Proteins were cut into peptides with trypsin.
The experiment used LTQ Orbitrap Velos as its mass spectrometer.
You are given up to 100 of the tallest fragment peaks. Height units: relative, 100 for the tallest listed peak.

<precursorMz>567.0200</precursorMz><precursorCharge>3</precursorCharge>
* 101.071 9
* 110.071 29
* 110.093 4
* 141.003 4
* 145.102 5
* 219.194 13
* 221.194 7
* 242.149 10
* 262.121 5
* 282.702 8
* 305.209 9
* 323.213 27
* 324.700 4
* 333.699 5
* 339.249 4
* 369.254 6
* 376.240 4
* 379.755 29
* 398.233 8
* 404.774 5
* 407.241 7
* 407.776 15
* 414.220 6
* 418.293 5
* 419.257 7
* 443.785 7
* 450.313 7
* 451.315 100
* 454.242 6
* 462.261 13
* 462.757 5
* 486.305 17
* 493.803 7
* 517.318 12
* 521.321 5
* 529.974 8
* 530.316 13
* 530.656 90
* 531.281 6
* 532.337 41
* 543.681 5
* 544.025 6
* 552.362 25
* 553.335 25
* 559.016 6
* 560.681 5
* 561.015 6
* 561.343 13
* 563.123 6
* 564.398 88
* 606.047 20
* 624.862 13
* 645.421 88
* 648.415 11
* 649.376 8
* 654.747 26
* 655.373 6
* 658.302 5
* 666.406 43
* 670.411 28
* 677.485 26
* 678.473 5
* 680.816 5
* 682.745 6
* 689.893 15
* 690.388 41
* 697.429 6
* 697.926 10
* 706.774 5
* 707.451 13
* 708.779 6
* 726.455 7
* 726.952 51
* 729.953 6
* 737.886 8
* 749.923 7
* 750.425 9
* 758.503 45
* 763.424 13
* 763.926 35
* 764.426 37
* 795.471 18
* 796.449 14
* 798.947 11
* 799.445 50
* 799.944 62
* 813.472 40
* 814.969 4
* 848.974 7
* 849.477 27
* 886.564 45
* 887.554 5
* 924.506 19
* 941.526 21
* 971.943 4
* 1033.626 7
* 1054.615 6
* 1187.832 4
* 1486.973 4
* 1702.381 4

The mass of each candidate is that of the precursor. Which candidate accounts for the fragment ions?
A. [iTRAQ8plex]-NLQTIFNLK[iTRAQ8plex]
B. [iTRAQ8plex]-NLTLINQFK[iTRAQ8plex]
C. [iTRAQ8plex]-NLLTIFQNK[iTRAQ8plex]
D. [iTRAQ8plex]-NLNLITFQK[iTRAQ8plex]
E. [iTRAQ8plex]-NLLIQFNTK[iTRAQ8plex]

[iTRAQ8plex]-NLLIQFNTK[iTRAQ8plex], choice E. b and y ions with a match: 5 for A, 4 for B, 5 for C, 4 for D and 13 for E.

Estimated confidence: 99%
Identified fragments:
mz,ion
101.071,Imm-Q
305.209,tag ion
324.700,y3-H2O 2+
398.233,y4-H2O 2+
407.241,y4 2+
419.257,b1
451.315,y1
462.261,y5-H2O 2+
462.757,y5-NH3 2+
532.337,b2
552.362,y2
561.015,precursor-H2O 3+
561.343,precursor-NH3 3+
645.421,b3
649.376,y3-NH3
666.406,y3
758.503,b4
795.471,y4-H2O
796.449,y4-NH3
813.472,y4
886.564,b5
924.506,y5-NH3
941.526,y5
1033.626,b6
1054.615,y6